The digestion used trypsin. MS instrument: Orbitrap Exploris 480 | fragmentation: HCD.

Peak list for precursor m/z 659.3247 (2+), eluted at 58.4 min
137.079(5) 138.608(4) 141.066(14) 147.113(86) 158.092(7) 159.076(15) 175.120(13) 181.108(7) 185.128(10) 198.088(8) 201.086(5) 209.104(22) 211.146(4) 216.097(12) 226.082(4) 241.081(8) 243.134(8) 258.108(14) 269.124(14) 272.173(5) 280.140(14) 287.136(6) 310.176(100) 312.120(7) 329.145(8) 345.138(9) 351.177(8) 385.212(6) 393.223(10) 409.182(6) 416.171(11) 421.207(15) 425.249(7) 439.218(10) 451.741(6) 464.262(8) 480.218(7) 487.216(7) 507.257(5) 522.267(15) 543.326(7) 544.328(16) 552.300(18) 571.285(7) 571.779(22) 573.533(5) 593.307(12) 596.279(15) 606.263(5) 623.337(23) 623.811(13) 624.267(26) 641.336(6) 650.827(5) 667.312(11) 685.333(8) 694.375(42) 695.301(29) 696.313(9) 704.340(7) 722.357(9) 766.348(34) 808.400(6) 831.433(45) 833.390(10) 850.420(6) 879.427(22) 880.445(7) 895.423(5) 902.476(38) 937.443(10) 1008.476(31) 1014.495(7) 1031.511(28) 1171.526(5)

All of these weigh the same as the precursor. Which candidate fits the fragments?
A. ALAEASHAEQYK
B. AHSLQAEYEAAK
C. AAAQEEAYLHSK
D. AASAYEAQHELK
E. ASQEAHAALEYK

E = ASQEAHAALEYK. The number of matched b and y ions is 7 for A, 4 for B, 3 for C, 3 for D and 21 for E.

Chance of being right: 99%
Interpreted peaks: y1 at 147.11; y2 at 310.18; y3 at 439.22; y4 at 552.30; y5 at 623.34; y6 at 694.38; y7 at 831.43; y8 at 902.48; y8++ at 451.74; y9 at 1031.51; y11++ at 623.81; b2 at 159.08; b3 at 287.14; b4 at 416.17; b5 at 487.22; b6 at 624.27; b7 at 695.30; b8 at 766.35; b9 at 879.43; b10 at 1008.48; b11 at 1171.53; y3-H2O at 421.21; y9-NH3 at 1014.50; y9-H2O++ at 507.26; y10-H2O++ at 571.29; y10-NH3++ at 571.78; b2-H2O at 141.07; b3-H2O at 269.12; b6-H2O at 606.26; a6 at 596.28; a7 at 667.31; AH-CO internal at 181.11; AL internal at 185.13; SQ-H2O internal at 198.09; EA internal at 201.09; AH internal at 209.10; SQ internal at 216.10; LE internal at 243.13; QE internal at 258.11; AHA internal at 280.14; QEA internal at 329.15; SQE internal at 345.14; AHAA internal at 351.18; HAAL internal at 393.22; EAHA internal at 409.18